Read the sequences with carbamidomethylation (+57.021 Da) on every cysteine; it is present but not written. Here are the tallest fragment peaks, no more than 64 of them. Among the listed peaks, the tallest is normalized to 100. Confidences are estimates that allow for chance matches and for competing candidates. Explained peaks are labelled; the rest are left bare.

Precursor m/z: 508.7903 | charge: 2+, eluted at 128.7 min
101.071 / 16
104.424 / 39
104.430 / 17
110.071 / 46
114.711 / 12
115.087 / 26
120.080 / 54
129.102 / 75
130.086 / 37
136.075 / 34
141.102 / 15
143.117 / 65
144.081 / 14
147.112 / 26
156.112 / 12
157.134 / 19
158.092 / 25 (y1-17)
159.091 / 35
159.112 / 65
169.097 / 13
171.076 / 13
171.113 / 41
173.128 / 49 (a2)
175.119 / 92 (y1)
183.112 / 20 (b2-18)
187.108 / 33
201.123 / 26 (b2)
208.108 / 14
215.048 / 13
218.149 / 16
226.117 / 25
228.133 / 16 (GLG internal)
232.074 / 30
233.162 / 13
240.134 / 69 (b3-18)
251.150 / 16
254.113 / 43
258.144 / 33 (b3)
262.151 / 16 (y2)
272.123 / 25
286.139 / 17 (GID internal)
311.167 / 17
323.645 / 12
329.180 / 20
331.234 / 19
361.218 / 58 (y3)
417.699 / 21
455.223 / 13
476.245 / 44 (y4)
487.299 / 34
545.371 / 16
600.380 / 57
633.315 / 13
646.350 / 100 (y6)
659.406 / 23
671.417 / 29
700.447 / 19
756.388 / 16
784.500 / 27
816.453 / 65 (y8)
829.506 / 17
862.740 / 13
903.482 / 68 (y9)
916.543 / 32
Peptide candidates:
  LSGLGIDVSR, probability 0.99
PTMs: none | Molecular formula: C43H77N13O15 | Calculated mass: 1015.5662 Da | Bonds covered: 8 of 9 | Protein match: Carbohydrate kinase, PfkB family (L490_4209, A0ABR4RJV4) | Residues: 88-97 | Taxon: Bordetella bronchiseptica

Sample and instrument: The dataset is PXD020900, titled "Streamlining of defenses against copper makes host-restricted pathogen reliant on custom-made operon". In terms of species, the sample is from Bordetella bronchiseptica. Sample details: material: cells; medium: Stainer-Scholte medium. Digested with trypsin. Measurements were performed with Q Exactive as the instrument.